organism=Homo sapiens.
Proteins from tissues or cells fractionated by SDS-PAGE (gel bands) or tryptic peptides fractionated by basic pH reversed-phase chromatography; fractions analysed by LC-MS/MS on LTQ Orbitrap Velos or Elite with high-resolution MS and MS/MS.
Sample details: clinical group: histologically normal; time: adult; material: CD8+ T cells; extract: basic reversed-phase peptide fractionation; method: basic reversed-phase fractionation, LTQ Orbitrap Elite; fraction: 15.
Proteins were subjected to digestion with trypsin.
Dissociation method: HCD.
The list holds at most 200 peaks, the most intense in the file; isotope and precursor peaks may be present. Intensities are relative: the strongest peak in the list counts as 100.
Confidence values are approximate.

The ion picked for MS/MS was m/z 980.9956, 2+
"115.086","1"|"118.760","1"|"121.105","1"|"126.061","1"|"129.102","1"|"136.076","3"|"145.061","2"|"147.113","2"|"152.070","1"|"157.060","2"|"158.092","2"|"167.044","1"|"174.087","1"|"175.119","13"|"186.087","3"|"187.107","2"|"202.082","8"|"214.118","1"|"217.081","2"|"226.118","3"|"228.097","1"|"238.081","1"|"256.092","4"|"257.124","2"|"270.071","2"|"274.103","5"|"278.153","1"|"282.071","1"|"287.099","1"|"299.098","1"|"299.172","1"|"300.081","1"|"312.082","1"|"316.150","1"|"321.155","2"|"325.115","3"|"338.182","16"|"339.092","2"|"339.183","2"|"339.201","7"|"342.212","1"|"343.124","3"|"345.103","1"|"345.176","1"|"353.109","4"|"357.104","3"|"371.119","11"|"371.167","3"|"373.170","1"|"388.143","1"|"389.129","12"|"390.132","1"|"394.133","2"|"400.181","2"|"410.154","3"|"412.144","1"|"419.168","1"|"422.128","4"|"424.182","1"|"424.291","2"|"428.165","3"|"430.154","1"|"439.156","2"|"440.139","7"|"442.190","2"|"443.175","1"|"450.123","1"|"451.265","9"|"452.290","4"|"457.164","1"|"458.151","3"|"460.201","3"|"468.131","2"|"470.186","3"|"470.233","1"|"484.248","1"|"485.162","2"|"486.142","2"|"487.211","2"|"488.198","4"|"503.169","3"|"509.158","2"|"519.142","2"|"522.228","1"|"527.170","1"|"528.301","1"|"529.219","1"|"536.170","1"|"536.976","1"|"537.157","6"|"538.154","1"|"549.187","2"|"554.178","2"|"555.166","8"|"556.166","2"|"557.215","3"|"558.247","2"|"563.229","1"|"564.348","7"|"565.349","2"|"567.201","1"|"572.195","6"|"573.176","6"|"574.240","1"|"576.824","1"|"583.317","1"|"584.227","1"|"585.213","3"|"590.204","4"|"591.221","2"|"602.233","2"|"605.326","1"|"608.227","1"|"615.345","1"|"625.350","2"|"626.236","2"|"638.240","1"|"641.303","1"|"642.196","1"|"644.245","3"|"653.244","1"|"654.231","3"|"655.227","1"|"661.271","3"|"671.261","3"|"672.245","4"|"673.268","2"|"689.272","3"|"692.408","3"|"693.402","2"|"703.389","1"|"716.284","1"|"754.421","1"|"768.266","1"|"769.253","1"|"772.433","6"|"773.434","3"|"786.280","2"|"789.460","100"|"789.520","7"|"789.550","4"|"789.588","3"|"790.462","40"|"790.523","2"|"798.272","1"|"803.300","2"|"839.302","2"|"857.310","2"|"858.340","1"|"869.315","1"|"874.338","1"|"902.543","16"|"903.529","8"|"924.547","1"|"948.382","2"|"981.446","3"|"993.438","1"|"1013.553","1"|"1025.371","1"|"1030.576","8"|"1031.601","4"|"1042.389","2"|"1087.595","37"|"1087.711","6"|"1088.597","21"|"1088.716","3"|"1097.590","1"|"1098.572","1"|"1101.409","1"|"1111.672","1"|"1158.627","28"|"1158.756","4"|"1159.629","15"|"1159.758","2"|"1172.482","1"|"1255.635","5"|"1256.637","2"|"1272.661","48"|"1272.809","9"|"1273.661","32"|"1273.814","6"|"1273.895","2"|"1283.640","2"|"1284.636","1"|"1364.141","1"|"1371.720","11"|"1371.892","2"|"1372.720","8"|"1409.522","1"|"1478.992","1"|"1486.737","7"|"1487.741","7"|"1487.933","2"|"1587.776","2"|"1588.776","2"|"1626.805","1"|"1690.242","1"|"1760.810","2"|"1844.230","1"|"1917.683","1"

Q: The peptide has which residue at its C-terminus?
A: R, arginine.

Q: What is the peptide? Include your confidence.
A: SNN[+0.9840]GTDVNAGQIPQLLYR, probability 95%

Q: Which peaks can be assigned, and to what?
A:
y1: 175.119
y2: 338.182
y3: 451.265
y4: 564.348
y5: 692.408
y6: 789.460
y7: 902.543
b2: 202.082
b6: 590.204
b7: 689.272
y1-NH3: 158.092
y2-NH3: 321.155
y6-NH3: 772.433
b3-H2O: 299.098
b3-NH3: 300.081
b4-NH3: 357.104
b5-H2O: 457.164
b5-NH3: 458.151
b6-H2O: 572.195
b6-NH3: 573.176
b7-H2O: 671.261
b7-NH3: 672.245
a2: 174.087
internal N[+0.9840]GT-H2O: 256.092
internal AGQ: 257.124
internal N[+0.9840]GT: 274.103
internal NN[+0.9840]G: 287.099
internal GQI: 299.172
internal TDV: 316.150
internal QIP: 339.201
internal NAGQ: 371.167
internal GTDV: 373.170
internal NN[+0.9840]GT: 388.143
internal N[+0.9840]GTD: 389.129
internal DVNA: 400.181
internal PQLLY: 615.345
Y immonium: 136.076
y2 13C: 339.183
internal N[+0.9840]GTD 13C: 390.132
y4 13C: 565.349
y6-NH3 13C: 773.434

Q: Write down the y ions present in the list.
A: y1, y2, y3, y4, y5, y6 and y7.